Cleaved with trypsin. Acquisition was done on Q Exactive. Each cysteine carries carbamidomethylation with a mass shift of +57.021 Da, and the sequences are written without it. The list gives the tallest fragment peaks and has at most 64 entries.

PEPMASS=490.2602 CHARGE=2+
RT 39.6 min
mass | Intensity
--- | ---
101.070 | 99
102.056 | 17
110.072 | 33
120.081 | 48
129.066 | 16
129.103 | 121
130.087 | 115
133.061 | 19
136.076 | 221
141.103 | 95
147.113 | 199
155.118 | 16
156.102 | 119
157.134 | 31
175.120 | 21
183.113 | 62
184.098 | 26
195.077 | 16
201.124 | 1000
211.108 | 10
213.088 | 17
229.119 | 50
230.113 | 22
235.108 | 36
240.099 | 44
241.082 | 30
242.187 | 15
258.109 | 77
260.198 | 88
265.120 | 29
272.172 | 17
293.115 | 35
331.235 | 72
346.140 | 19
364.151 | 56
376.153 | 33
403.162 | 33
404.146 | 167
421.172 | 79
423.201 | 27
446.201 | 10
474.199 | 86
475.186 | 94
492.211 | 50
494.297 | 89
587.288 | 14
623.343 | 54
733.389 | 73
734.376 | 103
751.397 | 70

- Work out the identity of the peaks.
  201.124 → a2
136.076 → imm Y
147.113 → y1
129.103 → y1-H2O
130.087 → y1-NH3
734.376 → y6-NH3
101.070 → imm Q
494.297 → y4
260.198 → y2
421.172 → internal-QEY
258.109 → internal-QE
733.389 → y6-H2O
331.235 → y3
751.397 → y6
364.151 → internal-EYA
623.343 → y5
229.119 → b2
492.211 → internal-QEYA
240.099 → internal-QE-H2O
235.108 → internal-YA
293.115 → internal-EY
403.162 → internal-QEY-H2O
265.120 → internal-EY-CO
230.113 → internal-QE-CO
346.140 → internal-EYA-H2O
102.056 → imm E
242.187 → y2-H2O
211.108 → b2-H2O

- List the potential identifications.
  DIQEYAIK
Est. probability: 0.99
Lower-ranked matches: -

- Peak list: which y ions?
  y1, y2, y3, y4, y5 and y6.

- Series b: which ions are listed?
  b2.

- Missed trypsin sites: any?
  None.

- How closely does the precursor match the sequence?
  The deviation from the calculated m/z of 490.2584 is +3.7 ppm.